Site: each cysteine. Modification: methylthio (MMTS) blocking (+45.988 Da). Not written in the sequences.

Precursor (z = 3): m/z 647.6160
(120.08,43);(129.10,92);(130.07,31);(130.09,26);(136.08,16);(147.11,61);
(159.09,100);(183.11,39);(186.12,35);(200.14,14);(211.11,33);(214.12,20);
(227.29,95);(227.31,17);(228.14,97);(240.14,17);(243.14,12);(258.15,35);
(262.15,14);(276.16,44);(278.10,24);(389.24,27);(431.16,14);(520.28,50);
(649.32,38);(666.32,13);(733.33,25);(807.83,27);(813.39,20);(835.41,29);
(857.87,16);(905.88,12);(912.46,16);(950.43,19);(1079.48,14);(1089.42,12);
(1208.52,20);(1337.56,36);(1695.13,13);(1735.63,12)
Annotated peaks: y1+ +K = 147.11, y2+ +E = 276.16, y3+ +I = 389.24, y4+ +M = 520.28, y5+ +E = 649.32, y6+ +W = 835.41, y7+ +D = 950.43, y8+ +E = 1079.48, y9+ +E = 1208.52, y10+ +E = 1337.56, y12++ +CK = 807.83, b2+ +LN = 228.14, b6+ = 733.33, y1-H2O+ = 129.10, y1-NH3+ = 130.09, y2-H2O+ = 258.15, y2-NH3++ = 130.07, y14-NH3++ = 905.88, b2-NH3+ = 211.11, b9-NH3+ = 1089.42, a2+ = 200.14, int(NV-CO) = 186.12, int(NV) = 214.12, int(IE) = 243.14, int(CK) = 278.10, int(EDW) = 431.16, immonium W = 159.09
Possible sequences:
- LNVCKEEEDWEMIEK (90%)
Modified residues: only the fixed ones
Chemical formula: C82H129N19O29S3
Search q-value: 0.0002
Measured neutral mass: 1939.826 Da

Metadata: Derived from Arabidopsis thaliana. Conditions of this sample: strain: Col-0; material: seedlings, 7-day-old; extract: streptavidin pull-down of biotinylated proteins, on-bead trypsin digest. Protease: trypsin. Spectra were acquired by HCD fragmentation; the instrument was Orbitrap Exploris 480.